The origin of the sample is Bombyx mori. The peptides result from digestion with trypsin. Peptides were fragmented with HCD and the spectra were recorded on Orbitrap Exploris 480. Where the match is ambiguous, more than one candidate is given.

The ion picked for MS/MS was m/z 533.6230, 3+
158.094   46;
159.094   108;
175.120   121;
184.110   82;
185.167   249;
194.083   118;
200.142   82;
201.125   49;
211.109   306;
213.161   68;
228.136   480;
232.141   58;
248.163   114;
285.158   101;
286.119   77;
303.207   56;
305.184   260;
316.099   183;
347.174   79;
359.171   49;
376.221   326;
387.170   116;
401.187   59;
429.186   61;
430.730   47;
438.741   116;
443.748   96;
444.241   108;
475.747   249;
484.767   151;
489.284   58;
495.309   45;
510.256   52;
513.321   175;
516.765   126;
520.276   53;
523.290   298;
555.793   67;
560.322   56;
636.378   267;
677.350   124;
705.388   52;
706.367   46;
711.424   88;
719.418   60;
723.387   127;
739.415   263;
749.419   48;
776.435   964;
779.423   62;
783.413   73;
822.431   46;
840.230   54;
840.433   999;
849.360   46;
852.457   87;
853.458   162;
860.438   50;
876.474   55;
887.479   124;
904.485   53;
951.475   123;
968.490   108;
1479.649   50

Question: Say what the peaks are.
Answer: 303.207 y_3 | 489.284 y_4 | 560.322 y_5 | 723.387 y_6 | 860.438 y_7 | 430.730 y_7^2 | 513.321 b_5 | 739.415 b_7 | 876.474 b_8 | 438.741 b_8^2 | 520.276 b_9^2 | 555.793 b_10^2 | 677.350 b_12^2 | 706.367 y_6-NH3 | 495.309 b_5-H2O | 711.424 a_7 | 159.094 imm W

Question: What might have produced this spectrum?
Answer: RVIGSPEHYAWGVK, confident, 99%

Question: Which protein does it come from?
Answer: 30K protein 2 (101735447, E5EVW2), residues 241 to 254; number of other genes with the same peptide: 1.

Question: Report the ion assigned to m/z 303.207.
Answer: The peak at m/z 303.207 is the ion y_3, which here means the last 3 residues (GVK), charge 1+.

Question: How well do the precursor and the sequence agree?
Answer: Calculated m/z 533.6194 implies an error of +6.7 ppm.

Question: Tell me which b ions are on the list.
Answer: b5, b7, b8, b9, b10 and b12.